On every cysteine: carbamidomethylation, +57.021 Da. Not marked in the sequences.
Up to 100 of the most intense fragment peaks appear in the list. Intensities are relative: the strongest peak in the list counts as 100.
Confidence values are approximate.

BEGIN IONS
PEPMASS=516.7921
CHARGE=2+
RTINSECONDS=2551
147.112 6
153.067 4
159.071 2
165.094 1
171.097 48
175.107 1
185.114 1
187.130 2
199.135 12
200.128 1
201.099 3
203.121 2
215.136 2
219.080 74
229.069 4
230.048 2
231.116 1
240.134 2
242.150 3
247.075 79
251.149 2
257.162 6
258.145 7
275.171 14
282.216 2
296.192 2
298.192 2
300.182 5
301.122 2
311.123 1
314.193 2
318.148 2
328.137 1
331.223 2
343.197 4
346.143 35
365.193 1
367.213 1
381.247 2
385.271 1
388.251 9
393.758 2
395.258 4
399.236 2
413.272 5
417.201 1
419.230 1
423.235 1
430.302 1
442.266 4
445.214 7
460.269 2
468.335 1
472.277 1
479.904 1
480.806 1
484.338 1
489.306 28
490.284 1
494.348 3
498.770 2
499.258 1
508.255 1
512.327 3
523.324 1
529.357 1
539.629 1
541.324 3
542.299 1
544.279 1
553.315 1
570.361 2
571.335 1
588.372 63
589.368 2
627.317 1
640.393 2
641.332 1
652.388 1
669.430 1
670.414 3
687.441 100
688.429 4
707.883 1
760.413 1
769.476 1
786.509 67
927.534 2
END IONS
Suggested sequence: DMVVVTLQK (0.99)
Calculated mass: 1031.5685 Da
Error: +1.1 ppm
Matched intensity: 74%
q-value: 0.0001
Protein match: SGS domain-containing protein (TGME49_305820, A0A125YLY5)
Position in protein: 179-187
Taxon: Toxoplasma gondii
Neutral mass: 1031.570 Da
Stretches of unproven order: D1-M2, T6-L7
Marked peaks:
147.112: y1
203.121: int. MV-CO
219.080: a2
231.116: int. MV
242.150: int. LQ
247.075: b2
257.162: y2-H2O
258.145: y2-NH3
275.171: y2
318.148: a3
343.197: int. TLQ
346.143: b3
393.758: y7^2+
442.266: int. VTLQ
445.214: b4
472.277: y4-NH3
489.306: y4
544.279: b5
570.361: y5-H2O
588.372: y5
627.317: b6-H2O
669.430: y6-H2O
670.414: y6-NH3
687.441: y6
769.476: y7-NH3
786.509: y7

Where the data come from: The biological material was derived from Toxoplasma gondii ME49. Sample conditions: extract: streptavidin enrichment of biotinylated proteins, in-gel tryptic digest. Peptides were produced with trypsin as the protease.